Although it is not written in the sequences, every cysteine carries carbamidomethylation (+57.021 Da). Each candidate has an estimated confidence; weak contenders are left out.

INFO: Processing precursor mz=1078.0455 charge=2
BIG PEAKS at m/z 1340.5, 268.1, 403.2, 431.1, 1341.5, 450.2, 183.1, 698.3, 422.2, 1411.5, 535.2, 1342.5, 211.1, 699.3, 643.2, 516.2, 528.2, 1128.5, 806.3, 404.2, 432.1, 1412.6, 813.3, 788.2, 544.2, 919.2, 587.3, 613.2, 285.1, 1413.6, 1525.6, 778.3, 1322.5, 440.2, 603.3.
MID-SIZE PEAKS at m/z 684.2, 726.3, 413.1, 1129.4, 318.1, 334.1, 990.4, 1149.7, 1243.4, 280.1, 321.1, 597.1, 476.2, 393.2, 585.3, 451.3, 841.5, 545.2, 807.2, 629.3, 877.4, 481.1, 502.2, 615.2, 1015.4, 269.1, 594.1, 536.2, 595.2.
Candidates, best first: {"SLPLGYIAPDLSDDYITSSK": 0.99}
Modifications: none
Elemental formula: C97H151N21O34
Precursor mass error: +1.5 ppm
Matched intensity: 42%
Cleavages seen: 10 of 19
Protein: Proline--tRNA ligase (proS, Q116D3)
Taxon: Trichodesmium erythraeum
Observed mass: 2154.076 Da
Residues whose order the peaks leave open: S1-I7, S12-D13, S18-K20
Assigned peaks: 321.1 -> y3 | 422.2 -> y4 | 535.2 -> y5 | 698.3 -> y6 | 813.3 -> y7 | 1015.4 -> y9 | 1128.5 -> y10 | 1243.4 -> y11 | 1340.5 -> y12 | 1411.5 -> y13 | 1322.5 -> y12-H2O | 183.1 -> b2-H2O | 280.1 -> b3-H2O | 393.2 -> b4-H2O | 450.2 -> b5-H2O | 613.2 -> b6-H2O | 726.3 -> b7-H2O | 440.2 -> a5 | 603.3 -> a6 | 451.3 -> b5-H2O 13C | 536.2 -> y5 13C | 1129.4 -> y10 13C | 1341.5 -> y12 13C | 1412.6 -> y13 13C

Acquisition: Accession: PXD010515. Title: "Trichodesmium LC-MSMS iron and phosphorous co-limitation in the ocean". Sample source (organism): Trichodesmium erythraeum IMS101. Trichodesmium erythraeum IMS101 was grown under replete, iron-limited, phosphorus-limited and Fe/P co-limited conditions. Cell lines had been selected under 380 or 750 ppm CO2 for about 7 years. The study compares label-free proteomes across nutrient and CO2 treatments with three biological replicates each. Sample details: strain: IMS101. Proteins were digested with trypsin. The spectra were recorded on Orbitrap Fusion. Fragments were measured at unit resolution, so match them within 0.5 m/z.